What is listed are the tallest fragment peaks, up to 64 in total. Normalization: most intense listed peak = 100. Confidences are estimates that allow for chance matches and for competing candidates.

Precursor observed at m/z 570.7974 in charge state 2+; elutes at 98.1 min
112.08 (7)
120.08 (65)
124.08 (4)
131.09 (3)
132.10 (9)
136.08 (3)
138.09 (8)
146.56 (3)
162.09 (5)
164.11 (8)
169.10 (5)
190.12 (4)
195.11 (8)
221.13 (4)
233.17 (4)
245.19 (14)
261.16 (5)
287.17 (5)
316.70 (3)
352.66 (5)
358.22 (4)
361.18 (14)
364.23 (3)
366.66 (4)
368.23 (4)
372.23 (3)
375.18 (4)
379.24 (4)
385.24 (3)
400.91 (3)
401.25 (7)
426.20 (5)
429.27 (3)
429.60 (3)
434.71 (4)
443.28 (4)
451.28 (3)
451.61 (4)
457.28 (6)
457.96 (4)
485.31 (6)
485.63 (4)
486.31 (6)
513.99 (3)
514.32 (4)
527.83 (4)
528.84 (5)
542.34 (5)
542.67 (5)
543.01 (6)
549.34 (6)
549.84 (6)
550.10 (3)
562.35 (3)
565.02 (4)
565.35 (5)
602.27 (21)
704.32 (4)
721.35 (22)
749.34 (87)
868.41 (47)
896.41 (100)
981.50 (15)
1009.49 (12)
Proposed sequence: MRAENFFIL
Estimated probability: 95%
Alternative assignments: none
Formula: C53H81N13O13S
Error: +0.4 ppm
Share of listed intensity explained: 63%
Cleavages seen: 4 of 8
Order taken from the database: M1-N5
Fragment assignments: immonium F (120.08), y(1) (132.10), internal-FI-CO (233.17), y(2) (245.19), internal-FI (261.16), b(6)-NH3(2+) (366.66), b(6)(2+) (375.18), b(5) (602.27), a(6) (721.35), b(6) (749.34), a(7) (868.41), b(7) (896.41), a(8) (981.50), b(8) (1009.49)

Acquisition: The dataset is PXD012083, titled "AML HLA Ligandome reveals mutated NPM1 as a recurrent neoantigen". Taxonomy: Homo sapiens. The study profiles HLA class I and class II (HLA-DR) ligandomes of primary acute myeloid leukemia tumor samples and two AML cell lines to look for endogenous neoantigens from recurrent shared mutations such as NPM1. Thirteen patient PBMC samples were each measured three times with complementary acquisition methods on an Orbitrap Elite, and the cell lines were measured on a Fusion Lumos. Experimental condition: clinical group: acute myeloid leukemia; extract: HLA-bound peptides (immunoprecipitation). The peptides went into the measurement without being digested by a protease. Fragmentation was done with HCD.